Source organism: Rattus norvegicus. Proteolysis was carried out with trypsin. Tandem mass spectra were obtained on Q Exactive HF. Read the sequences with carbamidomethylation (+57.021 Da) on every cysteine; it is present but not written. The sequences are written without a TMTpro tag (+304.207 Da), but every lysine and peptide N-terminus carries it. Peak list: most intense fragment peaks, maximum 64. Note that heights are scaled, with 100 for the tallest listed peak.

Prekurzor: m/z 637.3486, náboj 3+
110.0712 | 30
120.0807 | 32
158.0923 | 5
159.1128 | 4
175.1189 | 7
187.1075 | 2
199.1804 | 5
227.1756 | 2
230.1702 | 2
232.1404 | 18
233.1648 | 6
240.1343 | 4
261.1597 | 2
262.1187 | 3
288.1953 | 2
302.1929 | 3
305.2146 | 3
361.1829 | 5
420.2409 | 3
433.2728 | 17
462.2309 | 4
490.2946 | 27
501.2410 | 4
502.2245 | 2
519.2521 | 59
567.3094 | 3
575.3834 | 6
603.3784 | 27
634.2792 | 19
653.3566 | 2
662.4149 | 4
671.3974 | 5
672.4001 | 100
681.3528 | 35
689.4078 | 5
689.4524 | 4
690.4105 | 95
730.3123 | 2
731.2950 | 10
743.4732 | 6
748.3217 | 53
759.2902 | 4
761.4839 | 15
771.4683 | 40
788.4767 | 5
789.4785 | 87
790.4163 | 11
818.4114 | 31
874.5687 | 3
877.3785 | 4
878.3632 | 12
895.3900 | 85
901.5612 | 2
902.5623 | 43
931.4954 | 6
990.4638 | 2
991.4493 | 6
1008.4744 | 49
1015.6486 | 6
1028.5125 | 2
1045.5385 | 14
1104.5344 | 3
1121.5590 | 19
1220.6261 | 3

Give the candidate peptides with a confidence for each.
QGLSVLLFNDGTEGR
Confidence: very high, 99%

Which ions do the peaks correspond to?
120.0807 (imm(F)), 158.0923 (y1-NH3), 159.1128 (internal SV-CO), 175.1189 (y1), 187.1075 (internal SV), 199.1804 (internal LL-CO), 227.1756 (internal LL), 232.1404 (y2), 233.1648 (internal LF-CO), 261.1597 (internal LF), 262.1187 (internal FN), 305.2146 (cleaved tag), 361.1829 (y3), 433.2728 (b1), 462.2309 (y4), 490.2946 (b2), 501.2410 (y5-H2O), 502.2245 (y5-NH3), 519.2521 (y5), 575.3834 (a3), 603.3784 (b3), 634.2792 (y6), 662.4149 (a4), 672.4001 (b4-H2O), 690.4105 (b4), 730.3123 (y7-H2O), 731.2950 (y7-NH3), 748.3217 (y7), 761.4839 (a5), 771.4683 (b5-H2O), 789.4785 (b5), 874.5687 (a6), 877.3785 (y8-H2O), 878.3632 (y8-NH3), 895.3900 (y8), 902.5623 (b6), 990.4638 (y9-H2O), 991.4493 (y9-NH3), 1008.4744 (y9), 1015.6486 (b7), 1104.5344 (y10-NH3), 1121.5590 (y10), 1220.6261 (y11)

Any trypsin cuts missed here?
None were missed.

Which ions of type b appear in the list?
b1, b2, b3, b4, b5, b6 and b7.

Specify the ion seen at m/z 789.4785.
Peak m/z 789.4785 -> b5: the first 5 residues (QGLSV), charge 1+.

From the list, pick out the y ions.
y1, y2, y3, y4, y5, y6, y7, y8, y9, y10 and y11.